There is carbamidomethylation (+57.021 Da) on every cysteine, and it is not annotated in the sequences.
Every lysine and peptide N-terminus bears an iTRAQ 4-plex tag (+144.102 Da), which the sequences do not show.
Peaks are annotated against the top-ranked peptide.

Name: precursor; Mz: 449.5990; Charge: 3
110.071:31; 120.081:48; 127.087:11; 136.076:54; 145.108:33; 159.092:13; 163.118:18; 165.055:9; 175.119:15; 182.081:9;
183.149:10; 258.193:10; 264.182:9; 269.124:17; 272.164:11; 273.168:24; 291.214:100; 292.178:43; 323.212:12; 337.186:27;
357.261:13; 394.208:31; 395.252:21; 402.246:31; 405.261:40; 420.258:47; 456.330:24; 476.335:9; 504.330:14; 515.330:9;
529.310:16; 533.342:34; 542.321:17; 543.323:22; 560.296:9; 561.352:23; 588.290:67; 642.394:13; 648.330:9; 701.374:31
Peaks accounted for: 291.21: y(1)+ +K; 420.26: y(2)+ +E; 533.34: y(3)+ +L; 273.17: b(1)+ +Q; 588.29: b(3)+ +WE; 701.37: b(4)+ +L; 402.25: y(2)-H2O+; 515.33: y(3)-H2O+; 529.31: y(7)-NH3++; 560.30: a(3)+; 159.09: imm. W; 145.11: whole tag
Top candidate: QWELLLEK
Estimated confidence: fairly confident
Molecular formula: C58[13C]6H103N13[15N]2O16
Intensity explained: 42%
Backbone bonds with an ion: 6 of 7
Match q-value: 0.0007
Taxon: Mus musculus
Measured neutral mass: 1345.775 Da
Stretches of unproven order: W2-E3

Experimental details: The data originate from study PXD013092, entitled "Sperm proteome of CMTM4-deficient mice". Organism(s): Mus musculus. The sample: material: sperm; itraq mix: Cmtm4 knockout and wild type. Protein digestion was performed with trypsin. Data acquired on Q Exactive.